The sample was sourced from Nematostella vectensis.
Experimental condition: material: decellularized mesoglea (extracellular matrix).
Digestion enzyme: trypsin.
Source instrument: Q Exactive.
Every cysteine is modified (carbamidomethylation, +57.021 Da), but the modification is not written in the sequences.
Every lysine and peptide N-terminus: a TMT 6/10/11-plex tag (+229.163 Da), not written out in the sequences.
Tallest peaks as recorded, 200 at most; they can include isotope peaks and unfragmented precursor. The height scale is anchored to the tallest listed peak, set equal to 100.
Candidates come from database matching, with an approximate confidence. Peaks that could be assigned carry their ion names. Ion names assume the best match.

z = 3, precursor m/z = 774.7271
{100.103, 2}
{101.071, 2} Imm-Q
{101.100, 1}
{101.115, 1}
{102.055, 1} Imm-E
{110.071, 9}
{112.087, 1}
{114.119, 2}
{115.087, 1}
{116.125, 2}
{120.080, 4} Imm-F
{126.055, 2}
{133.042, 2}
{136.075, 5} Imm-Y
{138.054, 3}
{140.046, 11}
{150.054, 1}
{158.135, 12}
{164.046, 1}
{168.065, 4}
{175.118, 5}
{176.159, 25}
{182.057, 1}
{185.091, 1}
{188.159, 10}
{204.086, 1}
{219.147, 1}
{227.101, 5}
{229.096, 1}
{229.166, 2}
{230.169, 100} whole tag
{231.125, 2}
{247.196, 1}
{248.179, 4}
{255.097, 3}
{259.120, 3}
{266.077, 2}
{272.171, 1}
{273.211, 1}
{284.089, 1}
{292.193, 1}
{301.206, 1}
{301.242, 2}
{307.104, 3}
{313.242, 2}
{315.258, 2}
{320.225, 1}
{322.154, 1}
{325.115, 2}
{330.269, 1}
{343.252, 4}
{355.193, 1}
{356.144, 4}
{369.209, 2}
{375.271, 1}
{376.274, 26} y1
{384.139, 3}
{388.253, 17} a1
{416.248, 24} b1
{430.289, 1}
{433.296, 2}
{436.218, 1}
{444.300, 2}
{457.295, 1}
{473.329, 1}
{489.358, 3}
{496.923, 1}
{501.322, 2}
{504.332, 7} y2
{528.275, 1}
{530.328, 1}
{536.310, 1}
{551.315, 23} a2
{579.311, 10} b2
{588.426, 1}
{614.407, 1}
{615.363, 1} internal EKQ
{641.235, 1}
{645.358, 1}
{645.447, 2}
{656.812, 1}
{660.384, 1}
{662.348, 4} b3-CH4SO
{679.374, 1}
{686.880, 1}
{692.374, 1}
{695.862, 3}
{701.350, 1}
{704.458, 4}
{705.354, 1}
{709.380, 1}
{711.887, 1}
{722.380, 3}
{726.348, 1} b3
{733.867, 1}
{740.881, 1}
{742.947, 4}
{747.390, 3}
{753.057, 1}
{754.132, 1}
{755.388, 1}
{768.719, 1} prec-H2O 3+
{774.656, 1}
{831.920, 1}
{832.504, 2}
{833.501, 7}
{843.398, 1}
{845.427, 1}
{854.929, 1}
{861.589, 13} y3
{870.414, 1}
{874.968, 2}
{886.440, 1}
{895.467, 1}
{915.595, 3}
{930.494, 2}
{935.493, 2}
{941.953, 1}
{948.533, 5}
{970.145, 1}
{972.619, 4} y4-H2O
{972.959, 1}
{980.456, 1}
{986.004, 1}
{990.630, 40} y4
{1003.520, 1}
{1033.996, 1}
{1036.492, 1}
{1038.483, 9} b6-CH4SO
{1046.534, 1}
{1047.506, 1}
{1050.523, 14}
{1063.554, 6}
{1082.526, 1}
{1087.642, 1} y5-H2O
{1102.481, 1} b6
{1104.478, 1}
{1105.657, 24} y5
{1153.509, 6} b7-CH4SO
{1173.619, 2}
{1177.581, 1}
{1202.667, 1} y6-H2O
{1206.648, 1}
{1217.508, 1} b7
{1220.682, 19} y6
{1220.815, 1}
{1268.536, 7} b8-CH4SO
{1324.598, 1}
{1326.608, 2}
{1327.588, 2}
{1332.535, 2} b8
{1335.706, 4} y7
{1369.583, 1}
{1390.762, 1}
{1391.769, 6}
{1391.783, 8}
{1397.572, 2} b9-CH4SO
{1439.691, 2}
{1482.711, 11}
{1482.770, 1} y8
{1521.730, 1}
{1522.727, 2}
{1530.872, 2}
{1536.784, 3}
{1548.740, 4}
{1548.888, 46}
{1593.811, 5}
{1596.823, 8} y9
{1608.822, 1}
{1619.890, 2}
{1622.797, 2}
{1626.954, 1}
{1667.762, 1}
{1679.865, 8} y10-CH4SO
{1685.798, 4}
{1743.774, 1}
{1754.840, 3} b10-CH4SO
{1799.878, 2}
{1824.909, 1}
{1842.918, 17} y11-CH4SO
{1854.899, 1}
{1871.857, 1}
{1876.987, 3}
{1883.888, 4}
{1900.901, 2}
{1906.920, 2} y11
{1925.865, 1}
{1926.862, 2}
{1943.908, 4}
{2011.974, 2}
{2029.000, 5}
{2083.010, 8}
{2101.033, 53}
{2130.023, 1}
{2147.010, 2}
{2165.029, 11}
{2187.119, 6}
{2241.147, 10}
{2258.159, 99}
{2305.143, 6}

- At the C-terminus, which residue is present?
  That is lysine (K).

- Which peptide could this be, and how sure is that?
  WYM[Oxidation]NFDDDEKQK (very strong)